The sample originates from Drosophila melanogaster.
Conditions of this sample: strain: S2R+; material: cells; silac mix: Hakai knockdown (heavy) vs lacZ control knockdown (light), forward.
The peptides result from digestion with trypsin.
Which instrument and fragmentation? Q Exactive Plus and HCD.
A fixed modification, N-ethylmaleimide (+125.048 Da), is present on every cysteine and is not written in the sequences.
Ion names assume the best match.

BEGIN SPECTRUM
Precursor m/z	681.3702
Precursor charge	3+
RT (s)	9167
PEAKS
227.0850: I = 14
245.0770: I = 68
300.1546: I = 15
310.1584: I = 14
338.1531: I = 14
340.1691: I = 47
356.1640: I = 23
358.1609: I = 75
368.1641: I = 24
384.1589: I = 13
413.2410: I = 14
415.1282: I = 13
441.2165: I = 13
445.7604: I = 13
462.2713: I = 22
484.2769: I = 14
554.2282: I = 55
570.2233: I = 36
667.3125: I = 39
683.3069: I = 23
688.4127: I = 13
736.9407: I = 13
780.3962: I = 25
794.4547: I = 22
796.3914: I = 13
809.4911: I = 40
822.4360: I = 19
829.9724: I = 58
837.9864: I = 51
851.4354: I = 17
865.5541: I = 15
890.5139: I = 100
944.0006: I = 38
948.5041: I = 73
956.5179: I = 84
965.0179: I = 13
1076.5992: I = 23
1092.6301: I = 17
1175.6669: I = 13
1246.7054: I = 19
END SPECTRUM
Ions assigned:
948.50	y8
1076.60	y9
1175.67	y10
1246.71	y11
736.94	y13²⁺
794.45	y14²⁺
829.97	y15²⁺
944.00	y16²⁺
384.16	b2
570.22	b4
683.31	b5
796.39	b6
356.16	a2
300.15	internal-ADI
413.24	internal-ADII
415.13	internal-CAD
Leading candidate: (ac)-ICADIIAVKPDLVFTEK [85%]
PTMs: acetylation on the N-terminus
Formula: C94H152N20O28S
Error: +4.0 ppm
Bonds covered: 9 of 16
Protein: T-complex protein 1 subunit gamma (CCT3, P48605)
Protein positions: 280-296
Species: Drosophila melanogaster